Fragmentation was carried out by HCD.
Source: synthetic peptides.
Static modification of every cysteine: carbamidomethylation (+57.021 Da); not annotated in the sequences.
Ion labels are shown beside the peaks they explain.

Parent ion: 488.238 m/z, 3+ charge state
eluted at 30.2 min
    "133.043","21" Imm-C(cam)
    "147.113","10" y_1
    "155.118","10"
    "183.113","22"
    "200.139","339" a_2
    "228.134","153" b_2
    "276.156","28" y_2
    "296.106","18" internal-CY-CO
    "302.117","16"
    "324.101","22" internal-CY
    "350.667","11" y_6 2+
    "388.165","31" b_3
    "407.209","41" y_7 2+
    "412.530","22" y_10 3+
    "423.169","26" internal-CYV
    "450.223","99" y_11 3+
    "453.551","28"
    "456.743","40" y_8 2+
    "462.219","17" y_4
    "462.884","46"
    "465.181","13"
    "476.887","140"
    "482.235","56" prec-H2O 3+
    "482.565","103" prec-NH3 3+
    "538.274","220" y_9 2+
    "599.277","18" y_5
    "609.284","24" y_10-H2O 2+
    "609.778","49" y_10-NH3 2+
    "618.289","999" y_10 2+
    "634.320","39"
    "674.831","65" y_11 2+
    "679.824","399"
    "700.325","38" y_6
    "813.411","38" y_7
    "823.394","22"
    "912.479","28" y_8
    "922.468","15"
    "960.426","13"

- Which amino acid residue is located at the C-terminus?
  K, that is, lysine.

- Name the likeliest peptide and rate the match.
  1. NLCYVITHGEEK (almost certain, 99%)